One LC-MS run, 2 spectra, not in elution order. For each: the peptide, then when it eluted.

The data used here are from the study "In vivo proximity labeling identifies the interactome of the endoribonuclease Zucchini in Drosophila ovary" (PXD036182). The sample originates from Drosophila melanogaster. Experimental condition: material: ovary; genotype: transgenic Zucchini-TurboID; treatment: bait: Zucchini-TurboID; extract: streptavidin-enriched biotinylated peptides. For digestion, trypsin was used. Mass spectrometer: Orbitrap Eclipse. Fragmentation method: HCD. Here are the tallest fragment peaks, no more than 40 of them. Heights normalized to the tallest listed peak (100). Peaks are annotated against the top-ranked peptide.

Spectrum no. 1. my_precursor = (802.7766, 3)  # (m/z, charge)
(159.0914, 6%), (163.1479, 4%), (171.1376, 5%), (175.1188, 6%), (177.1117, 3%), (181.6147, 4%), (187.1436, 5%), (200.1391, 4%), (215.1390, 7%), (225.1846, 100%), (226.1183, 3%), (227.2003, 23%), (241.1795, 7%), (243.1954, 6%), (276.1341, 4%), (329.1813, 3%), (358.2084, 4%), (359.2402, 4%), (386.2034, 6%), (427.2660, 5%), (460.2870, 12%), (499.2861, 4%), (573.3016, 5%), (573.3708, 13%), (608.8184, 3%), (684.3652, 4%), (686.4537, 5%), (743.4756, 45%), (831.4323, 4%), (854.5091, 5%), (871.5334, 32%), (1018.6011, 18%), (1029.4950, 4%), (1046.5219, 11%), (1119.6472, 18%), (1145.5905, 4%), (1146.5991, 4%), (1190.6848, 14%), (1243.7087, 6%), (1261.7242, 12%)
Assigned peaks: 743.4756 [y7], 871.5334 [y8], 1018.6011 [y9], 1119.6472 [y10], 1190.6848 [y11], 573.3708 [y5], 1261.7242 [y12], 460.2870 [y4], 1046.5219 [b11], 215.1390 [b2], 386.2034 [b5], 175.1188 [y1], 1243.7087 [y12-H2O], 187.1436 [a2], 854.5091 [y8-NH3], 686.4537 [y6], 427.2660 [y8-H2O++], 1029.4950 [b11-NH3], 276.1341 [int FQ], 359.2402 [y3], 831.4323 [b9], 499.2861 [b6], 1146.5991 [b12 M+1], 1145.5905 [b12], 684.3652 [b8], 358.2084 [a5], 329.1813 [b4]
Likeliest peptide: ITGGGIANFTNVAATFQGIITALR [99%]
Recorded at 100.1 min

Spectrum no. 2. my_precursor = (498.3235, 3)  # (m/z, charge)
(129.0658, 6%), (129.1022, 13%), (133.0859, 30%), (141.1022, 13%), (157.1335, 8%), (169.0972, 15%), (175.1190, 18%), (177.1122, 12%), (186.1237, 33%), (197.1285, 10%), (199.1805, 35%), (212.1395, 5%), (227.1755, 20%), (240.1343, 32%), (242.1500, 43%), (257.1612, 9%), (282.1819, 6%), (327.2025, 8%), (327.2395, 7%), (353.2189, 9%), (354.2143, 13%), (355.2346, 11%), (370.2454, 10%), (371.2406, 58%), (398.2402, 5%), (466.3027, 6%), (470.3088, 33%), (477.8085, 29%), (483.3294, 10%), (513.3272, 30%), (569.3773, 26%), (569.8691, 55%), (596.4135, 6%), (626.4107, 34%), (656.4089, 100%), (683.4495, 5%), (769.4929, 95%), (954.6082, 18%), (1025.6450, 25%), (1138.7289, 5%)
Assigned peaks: 656.4089 [y6], 769.4929 [y7], 371.2406 [y3], 569.8691 [y10++], 242.1500 [b3], 199.1805 [int II-CO], 626.4107 [y11++], 186.1237 [y3++], 470.3088 [y4], 513.3272 [y9++], 477.8085 [y8++], 569.3773 [y5], 1025.6450 [y9], 227.1755 [int II], 175.1190 [y1], 954.6082 [y8], 354.2143 [y3-NH3], 355.2346 [b4], 370.2454 [int LAK[Carbamidomethyl]], 483.3294 [int ILAK[Carbamidomethyl]], 197.1285 [int VP], 257.1612 [y2-NH3], 327.2395 [a4], 129.0658 [b2], 1138.7289 [y10]
Likeliest peptide: GAIILAK[Carbamidomethyl]LSVVPVR [90%]
Recorded at 47.5 min